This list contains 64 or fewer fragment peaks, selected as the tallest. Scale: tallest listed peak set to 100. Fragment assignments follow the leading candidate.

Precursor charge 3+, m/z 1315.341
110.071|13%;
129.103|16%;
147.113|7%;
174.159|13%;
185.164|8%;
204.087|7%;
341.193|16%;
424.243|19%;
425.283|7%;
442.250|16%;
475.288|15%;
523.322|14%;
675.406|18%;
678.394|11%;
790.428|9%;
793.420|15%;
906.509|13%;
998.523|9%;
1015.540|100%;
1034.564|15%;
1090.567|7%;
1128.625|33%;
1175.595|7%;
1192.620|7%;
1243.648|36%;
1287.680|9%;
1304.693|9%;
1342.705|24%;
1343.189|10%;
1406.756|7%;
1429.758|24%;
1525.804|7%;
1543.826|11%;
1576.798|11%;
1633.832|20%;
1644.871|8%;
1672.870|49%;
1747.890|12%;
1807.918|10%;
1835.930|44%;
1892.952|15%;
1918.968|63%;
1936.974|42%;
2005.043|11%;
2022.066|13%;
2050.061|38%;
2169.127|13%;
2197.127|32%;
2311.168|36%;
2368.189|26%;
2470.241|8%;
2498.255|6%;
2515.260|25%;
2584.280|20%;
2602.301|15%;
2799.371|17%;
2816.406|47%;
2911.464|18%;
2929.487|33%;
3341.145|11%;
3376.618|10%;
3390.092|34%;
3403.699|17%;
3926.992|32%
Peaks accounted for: 147.113 (y1); 475.288 (y4); 675.406 (y6); 790.428 (y7); 1015.540 (y9); 1128.625 (y10); 1243.648 (y11); 1342.705 (y12); 1429.758 (y13); 1576.798 (y14); 1633.832 (y15); 1747.890 (y16); 3403.699 (y30); 678.394 (b6); 793.420 (b7); 906.509 (b8); 1034.564 (b9); 1192.620 (b11); 1406.756 (b13); 1543.826 (b14); 1672.870 (b15); 1835.930 (b16); 1936.974 (b17); 2050.061 (b18); 2197.127 (b19); 2311.168 (b20); 2368.189 (b21); 2515.260 (b22); 2602.301 (b23); 2816.406 (b25); 2929.487 (b26); 129.103 (y1-H2O); 998.523 (y9-NH3); 523.322 (b5-H2O); 1175.595 (b11-NH3); 1525.804 (b14-H2O); 1918.968 (b17-H2O); 1090.567 (b19-NH3 2+); 2498.255 (b22-NH3); 2584.280 (b23-H2O); 2799.371 (b25-NH3); 2911.464 (b26-H2O); 185.164 (a2); 1644.871 (a15); 2022.066 (a18); 2169.127 (a19); 110.071 (imm. H)
Sequence: LVQTVHDLQGTITHEYTLFNGFSVDLPQDTVNTLK (confidence 0.99)
Modifications: none
Formula: C177H275N45O57
Explained intensity: 81%
Cleavages seen: 24 of 34
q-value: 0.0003
Measured neutral mass: 3943.001 Da
Residues the ladder does not order: L1-V5, G10-T11, I12-T13, P27-Q28, T30-V31, N32-L34

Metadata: Proteolysis was carried out with trypsin.